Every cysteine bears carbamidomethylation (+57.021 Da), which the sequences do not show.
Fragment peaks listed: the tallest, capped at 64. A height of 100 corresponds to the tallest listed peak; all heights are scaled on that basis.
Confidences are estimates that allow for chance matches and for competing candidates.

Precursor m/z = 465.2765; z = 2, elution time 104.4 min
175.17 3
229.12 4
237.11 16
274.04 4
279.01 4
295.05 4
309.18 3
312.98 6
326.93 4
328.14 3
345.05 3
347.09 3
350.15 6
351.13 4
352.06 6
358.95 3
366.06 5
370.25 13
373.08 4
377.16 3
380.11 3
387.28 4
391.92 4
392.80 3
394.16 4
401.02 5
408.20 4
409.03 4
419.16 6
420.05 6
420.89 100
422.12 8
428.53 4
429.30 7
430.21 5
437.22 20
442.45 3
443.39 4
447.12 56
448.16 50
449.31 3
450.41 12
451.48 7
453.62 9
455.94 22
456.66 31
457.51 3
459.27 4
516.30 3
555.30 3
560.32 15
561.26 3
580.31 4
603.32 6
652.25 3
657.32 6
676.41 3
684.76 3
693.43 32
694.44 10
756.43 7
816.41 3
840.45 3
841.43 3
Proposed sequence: NAALPILFA
Probability correct: 98%
Modified residues: none; Elemental formula: C45H72N10O11; Mass error: +0.3 ppm; Explained intensity: 24%; Source protein: UDP-N-acetylglucosamine 1-carboxyvinyltransferase (murA, Q8X9J9); Organism: Escherichia coli; Neutral mass: 928.538 Da; Cleavage: one end was not made by the enzyme; Residues whose order the peaks leave open: N1-L4, P5-I6
Labelled peaks: 229.12 = a3; 237.11 = y2; 350.15 = y3; 370.25 = b4; 456.66 = parent-H2O++; 560.32 = y5; 561.26 = y5 M+1; 580.31 = b6; 676.41 = b7-NH3; 693.43 = b7; 694.44 = b7 M+1; 840.45 = b8

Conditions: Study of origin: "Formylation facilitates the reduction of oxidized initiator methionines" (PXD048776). Biological source: Escherichia coli. The study asks how formylation or acetylation of initiator methionines affects their oxidation and their enzymatic reduction by methionine sulfoxide reductases. These two runs appear to be in vitro assays of a formylated MobB N-terminal substrate reduced by MsrA or by MsrB. Recorded for this sample: method: C18 nanoLC, Orbitrap Fusion Lumos, positive mode, DDA CID. Proteins were digested with trypsin. Fragmentation = CID. Fragments were measured at unit resolution, so match them within 0.5 m/z.